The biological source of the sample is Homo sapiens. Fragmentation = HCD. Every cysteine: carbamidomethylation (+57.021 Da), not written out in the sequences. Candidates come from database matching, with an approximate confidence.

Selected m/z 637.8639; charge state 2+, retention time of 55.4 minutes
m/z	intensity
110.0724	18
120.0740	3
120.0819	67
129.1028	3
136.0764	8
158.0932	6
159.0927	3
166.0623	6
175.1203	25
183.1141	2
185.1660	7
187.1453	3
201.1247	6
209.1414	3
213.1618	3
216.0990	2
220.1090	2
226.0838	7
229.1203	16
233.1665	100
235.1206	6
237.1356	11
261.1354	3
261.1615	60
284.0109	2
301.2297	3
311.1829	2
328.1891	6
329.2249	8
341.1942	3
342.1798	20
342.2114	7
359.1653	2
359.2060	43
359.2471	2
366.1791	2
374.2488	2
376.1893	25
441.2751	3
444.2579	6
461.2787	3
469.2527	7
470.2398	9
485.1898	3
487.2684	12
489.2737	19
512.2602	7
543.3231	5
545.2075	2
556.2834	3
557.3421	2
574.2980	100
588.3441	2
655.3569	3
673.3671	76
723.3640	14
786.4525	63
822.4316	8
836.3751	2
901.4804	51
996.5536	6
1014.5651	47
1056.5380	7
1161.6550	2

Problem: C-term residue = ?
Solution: It is arginine (R).

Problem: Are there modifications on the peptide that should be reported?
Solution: Nope.

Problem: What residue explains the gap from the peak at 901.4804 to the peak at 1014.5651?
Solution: Spacing 113.0847 -> leucine or isoleucine (L/I), residue mass 113.0841.

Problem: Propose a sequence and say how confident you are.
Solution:
- LFLDLVSQPSR (prob. 0.99)

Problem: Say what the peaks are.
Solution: 175.1203 -> y1; 359.2060 -> y3; 487.2684 -> y4; 574.2980 -> y5; 673.3671 -> y6; 786.4525 -> y7; 901.4804 -> y8; 1014.5651 -> y9; 261.1615 -> b2; 374.2488 -> b3; 489.2737 -> b4; 158.0932 -> y1-17; 341.1942 -> y3-18; 342.1798 -> y3-17; 469.2527 -> y4-18; 470.2398 -> y4-17; 556.2834 -> y5-18; 655.3569 -> y6-18; 996.5536 -> b9-17; 233.1665 -> a2; 461.2787 -> a4; 185.1660 -> internal LV-28; 201.1247 -> internal LD-28; 213.1618 -> internal LV; 216.0990 -> internal SQ; 229.1203 -> internal LD; 328.1891 -> internal DLV; 376.1893 -> internal FLD; 441.2751 -> internal LDLV; 120.0819 -> imm. F